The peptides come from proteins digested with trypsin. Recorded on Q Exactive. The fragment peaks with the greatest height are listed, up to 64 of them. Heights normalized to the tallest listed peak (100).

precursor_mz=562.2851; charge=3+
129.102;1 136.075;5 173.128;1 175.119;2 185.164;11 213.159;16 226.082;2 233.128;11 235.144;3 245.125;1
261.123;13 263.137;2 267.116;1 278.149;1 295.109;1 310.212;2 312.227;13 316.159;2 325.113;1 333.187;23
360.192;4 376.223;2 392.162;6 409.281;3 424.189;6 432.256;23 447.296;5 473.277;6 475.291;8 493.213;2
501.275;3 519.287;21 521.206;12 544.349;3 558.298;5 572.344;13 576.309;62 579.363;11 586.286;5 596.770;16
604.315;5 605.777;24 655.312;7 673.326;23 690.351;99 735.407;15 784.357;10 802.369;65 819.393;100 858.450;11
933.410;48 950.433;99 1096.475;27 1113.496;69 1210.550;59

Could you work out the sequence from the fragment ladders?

Since the precursor at m/z 562.2851 has charge 3+, its neutral mass is 1683.833 Da.

The y series goes from the C-terminus, and its starting value is water plus a proton (19.018):
y1 175.119: +156.101 = R
y3 333.187: +158.068 = maybe A + S, or G + T; order not shown
y4 432.256: +99.069 = V
y5 519.287: +87.031 = S
y6 576.309: +57.022 = G
y7 690.351: +114.042 = N
y8 819.393: +129.042 = E
y9 950.433: +131.040 = M
y10 1113.496: +163.063 = Y
y11 1210.550: +97.054 = P
From the final y ion to the full peptide (MH+): 474.29 = a gap, not read here

Here is the b series, read from the N-terminus and starting from a proton (1.007):
b2 213.159: +212.152 = maybe L/I + V; order not shown
b3 312.227: +99.068 = V
b4 475.291: +163.064 = Y
b5 572.344: +97.053 = P
b6 735.407: +163.063 = Y

Reading, N- to C-terminus: [212.152]VYPYMENGSV[158.068]R (unresolved stretches are given as masses).

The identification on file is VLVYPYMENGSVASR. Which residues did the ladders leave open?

Gap 212.152 -> VL (212.152)
Gap 158.068 -> AS (158.069)
Peptide mass: 1683.829 Da (calculated).

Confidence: 0.99
Assigned peaks: 136.075 = imm(Y), 175.119 = y1, 185.164 = a2, 213.159 = b2, 233.128 = int. YP-CO, 235.144 = int. VY-CO, 245.125 = y2-NH3, 261.123 = int. YP, 263.137 = int. VY, 267.116 = int. YM-CO, 295.109 = int. YM, 312.227 = b3, 316.159 = y3-NH3, 333.187 = y3, 360.192 = int. VYP, 376.223 = int. LVY, 392.162 = int. PYM, 424.189 = int. YPY, 432.256 = y4, 447.296 = a4, 473.277 = int. LVYP, 475.291 = b4, 501.275 = y5-H2O, 519.287 = y5, 521.206 = int. PYME, 544.349 = a5, 558.298 = y6-H2O, 572.344 = b5, 576.309 = y6, 596.770 = y11-H2O++, 605.777 = y11++, 673.326 = y7-NH3, 690.351 = y7, 735.407 = b6, 802.369 = y8-NH3, 819.393 = y8, 933.410 = y9-NH3, 950.433 = y9, 1096.475 = y10-NH3, 1113.496 = y10, 1210.550 = y11